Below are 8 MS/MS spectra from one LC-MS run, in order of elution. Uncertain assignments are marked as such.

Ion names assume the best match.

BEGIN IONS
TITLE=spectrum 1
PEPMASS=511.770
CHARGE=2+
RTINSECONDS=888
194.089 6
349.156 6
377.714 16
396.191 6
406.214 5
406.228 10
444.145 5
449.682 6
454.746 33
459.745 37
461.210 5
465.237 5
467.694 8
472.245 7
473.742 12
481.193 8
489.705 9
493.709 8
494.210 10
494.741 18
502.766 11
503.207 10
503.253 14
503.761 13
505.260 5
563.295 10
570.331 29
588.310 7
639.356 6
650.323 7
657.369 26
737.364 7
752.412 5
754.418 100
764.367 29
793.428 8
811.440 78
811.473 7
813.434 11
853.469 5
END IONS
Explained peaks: 194.089 -> b2-H2O, 349.156 -> b4-NH3, 377.714 -> y7^2+, 406.228 -> y8^2+, 454.746 -> y9^2+, 502.766 -> precursor-H2O^2+, 503.253 -> precursor-NH3^2+, 570.331 -> y5, 639.356 -> y6-H2O, 657.369 -> y6, 754.418 -> y7, 793.428 -> y8-H2O, 811.440 -> y8
Peptide call: NPGPSGPQLR (prob. 95%)
Mods: none
Calculated mass: 1021.5305 Da
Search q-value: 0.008
Protein: Syntaxin-12 (STX12, Q86Y82)

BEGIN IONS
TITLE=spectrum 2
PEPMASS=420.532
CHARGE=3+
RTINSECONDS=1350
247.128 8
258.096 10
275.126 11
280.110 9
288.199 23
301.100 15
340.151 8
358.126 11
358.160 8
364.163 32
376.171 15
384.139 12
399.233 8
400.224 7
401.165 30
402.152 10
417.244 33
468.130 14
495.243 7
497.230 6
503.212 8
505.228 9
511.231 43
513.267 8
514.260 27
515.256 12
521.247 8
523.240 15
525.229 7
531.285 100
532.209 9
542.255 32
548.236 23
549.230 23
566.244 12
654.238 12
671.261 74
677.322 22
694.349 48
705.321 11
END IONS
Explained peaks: nothing assigned
Peptide call: unknown

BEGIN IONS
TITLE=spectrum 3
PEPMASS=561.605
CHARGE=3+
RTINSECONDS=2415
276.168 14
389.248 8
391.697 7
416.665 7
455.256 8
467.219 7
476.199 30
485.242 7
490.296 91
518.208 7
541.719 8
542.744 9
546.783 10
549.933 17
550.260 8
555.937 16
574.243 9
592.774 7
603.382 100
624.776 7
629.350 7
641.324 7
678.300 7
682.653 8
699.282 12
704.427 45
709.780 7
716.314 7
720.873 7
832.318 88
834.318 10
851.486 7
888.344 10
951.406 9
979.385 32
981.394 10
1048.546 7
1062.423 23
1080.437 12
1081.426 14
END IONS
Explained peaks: nothing assigned
Peptide call: unknown

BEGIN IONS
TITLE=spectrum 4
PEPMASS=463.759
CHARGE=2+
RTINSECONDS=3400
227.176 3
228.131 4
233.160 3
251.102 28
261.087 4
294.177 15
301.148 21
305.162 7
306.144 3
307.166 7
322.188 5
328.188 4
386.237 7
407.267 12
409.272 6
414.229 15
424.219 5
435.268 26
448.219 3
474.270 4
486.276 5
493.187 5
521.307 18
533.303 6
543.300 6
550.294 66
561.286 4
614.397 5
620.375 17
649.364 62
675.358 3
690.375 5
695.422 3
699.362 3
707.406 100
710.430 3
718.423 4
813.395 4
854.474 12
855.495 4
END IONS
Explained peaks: nothing assigned
Peptide call: unknown
A peptide near this m/z would explain some peaks: AFSVNIFK [z=2] - 306.144 -> b3, 407.267 -> y3, 521.307 -> y4, 620.375 -> y5, 707.406 -> y6, 854.474 -> y7

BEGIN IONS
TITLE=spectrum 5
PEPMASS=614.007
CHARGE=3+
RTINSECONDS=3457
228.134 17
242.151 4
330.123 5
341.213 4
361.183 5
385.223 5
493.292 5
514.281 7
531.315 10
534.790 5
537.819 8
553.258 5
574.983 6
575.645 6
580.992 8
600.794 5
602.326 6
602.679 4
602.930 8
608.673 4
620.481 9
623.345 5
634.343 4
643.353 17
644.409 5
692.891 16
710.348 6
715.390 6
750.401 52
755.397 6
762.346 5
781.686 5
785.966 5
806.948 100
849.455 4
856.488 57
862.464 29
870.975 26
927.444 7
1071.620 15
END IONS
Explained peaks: nothing assigned
Peptide call: no confident match

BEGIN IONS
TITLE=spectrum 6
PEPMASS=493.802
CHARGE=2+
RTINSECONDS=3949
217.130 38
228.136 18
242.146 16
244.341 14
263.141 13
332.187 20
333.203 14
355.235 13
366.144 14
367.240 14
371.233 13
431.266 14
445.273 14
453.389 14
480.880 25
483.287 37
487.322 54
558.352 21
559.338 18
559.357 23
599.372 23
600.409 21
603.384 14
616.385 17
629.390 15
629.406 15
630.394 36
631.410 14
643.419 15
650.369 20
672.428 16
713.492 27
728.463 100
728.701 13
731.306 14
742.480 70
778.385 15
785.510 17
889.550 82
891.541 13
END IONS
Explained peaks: nothing assigned
Peptide call: unknown

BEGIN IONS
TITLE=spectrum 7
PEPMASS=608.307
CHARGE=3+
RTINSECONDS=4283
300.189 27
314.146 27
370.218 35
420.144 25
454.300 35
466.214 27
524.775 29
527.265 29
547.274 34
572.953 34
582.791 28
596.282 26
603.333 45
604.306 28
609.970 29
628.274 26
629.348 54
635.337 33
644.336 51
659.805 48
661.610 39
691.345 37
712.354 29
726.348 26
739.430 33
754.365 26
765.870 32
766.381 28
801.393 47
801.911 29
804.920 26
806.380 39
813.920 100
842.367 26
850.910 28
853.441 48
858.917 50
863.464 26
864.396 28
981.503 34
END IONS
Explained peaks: nothing assigned
Peptide call: no reliable match

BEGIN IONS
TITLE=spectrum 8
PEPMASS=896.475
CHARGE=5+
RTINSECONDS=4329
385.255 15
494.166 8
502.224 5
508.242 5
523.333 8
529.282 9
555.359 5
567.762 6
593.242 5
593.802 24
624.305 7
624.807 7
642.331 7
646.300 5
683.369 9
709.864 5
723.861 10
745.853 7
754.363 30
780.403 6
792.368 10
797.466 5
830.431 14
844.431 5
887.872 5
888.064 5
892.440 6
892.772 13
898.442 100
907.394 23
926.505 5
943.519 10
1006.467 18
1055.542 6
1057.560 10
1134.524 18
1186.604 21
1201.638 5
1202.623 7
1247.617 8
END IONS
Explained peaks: nothing assigned
Peptide call: not identified
A peptide near this m/z would explain some peaks: DAFC[Carbamidomethyl]VFEQNQGLPLR [z=2] - 385.255 -> y3, 555.359 -> y5, 593.242 -> b5, 797.466 -> y7, 1201.638 -> y10

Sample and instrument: The origin of the sample is Homo sapiens. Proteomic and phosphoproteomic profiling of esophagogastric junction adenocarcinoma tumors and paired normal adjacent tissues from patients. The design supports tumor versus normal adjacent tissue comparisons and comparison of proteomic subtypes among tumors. Conditions of this sample: material: esophagogastric junction tissue. Protease for the digest: trypsin. The spectra were recorded on autoflex.